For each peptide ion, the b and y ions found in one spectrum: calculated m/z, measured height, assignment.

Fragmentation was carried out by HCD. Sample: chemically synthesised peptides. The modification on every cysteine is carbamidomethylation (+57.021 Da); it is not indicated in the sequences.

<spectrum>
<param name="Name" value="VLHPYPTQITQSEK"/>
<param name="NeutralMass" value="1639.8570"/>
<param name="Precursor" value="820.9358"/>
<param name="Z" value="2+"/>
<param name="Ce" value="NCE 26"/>
<mzs>147.113 350.219 363.187 491.246 516.272 592.294 610.335 646.330 714.859 771.402 1031.537 1049.578 1150.625 1194.600 1291.653</mzs>
<intensities>34 1000 34 34 34 34 68 102 576 34 169 34 17 68 831</intensities>
<label>"y(1)" "b(3)" "y(3)" "y(4)" "y(9) 2+" "y(5)" "b(5)" "y(11) 2+" "y(12) 2+" "y(13) 2+" "y(9)" "b(9)" "b(10)" "y(10)" "y(11)"</label>
</spectrum>

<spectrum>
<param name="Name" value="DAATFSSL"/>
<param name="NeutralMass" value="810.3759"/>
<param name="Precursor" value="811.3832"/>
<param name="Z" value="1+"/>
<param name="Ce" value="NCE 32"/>
<mzs>132.102 187.071 219.134 258.108 306.166 359.156 453.234 506.225 593.257</mzs>
<intensities>82 837 388 1000 286 898 102 102 122</intensities>
<label>"y(1)" "b(2)" "y(2)" "b(3)" "y(3)" "b(4)" "y(4)" "b(5)" "b(6)"</label>
</spectrum>

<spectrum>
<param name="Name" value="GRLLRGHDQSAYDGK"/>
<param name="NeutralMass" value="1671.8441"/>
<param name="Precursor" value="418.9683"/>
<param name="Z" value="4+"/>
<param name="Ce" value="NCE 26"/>
<mzs>147.113 204.134 241.616 264.165 277.134 302.507 319.161 320.650 327.214 345.193 374.204 384.680 395.743 397.883 453.257 482.225 490.580 509.587 517.286 553.262 560.802 596.321 640.294 677.852 735.366 768.352</mzs>
<intensities>120 830 70 50 40 260 310 30 20 690 470 10 410 150 1000 600 300 20 360 320 410 660 360 100 10 20</intensities>
<label>"y(1)" "y(2)" "y(4) 2+" "b(7) 3+" "y(5) 2+" "b(8) 3+" "y(3)" "y(6) 2+" "b(3)" "b(9) 3+" "b(10) 3+" "y(7) 2+" "b(7) 2+" "b(11) 3+" "b(8) 2+" "y(4)" "b(13) 3+" "b(14) 3+" "b(9) 2+" "y(5)" "b(10) 2+" "b(11) 2+" "y(6)" "b(12) 2+" "b(13) 2+" "y(7)"</label>
</spectrum>

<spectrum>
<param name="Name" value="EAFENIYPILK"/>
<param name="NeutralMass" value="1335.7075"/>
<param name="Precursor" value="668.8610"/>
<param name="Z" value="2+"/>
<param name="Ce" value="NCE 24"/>
<mzs>147.113 201.087 260.197 348.155 373.281 430.766 470.334 477.198 495.287 568.821 591.241 604.340 633.397 704.325 746.481 860.524 867.388 989.567 1077.525 1136.635 1190.609</mzs>
<intensities>140 210 130 140 30 20 830 90 40 410 70 30 1000 130 310 600 70 340 20 170 20</intensities>
<label>"y(1)" "b(2)" "y(2)" "b(3)" "y(3)" "y(7) 2+" "y(4)" "b(4)" "y(8) 2+" "y(9) 2+" "b(5)" "y(10) 2+" "y(5)" "b(6)" "y(6)" "y(7)" "b(7)" "y(8)" "b(9)" "y(9)" "b(10)"</label>
</spectrum>

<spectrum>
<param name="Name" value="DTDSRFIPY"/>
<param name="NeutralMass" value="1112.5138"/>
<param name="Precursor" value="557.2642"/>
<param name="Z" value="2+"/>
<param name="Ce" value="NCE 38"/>
<mzs>182.081 217.082 279.134 332.109 392.218 419.141 575.242 722.310 782.420 835.394 897.446</mzs>
<intensities>90 40 1000 10 20 10 390 460 70 280 100</intensities>
<label>"y(1)" "b(2)" "y(2)" "b(3)" "y(3)" "b(4)" "b(5)" "b(6)" "y(6)" "b(7)" "y(7)"</label>
</spectrum>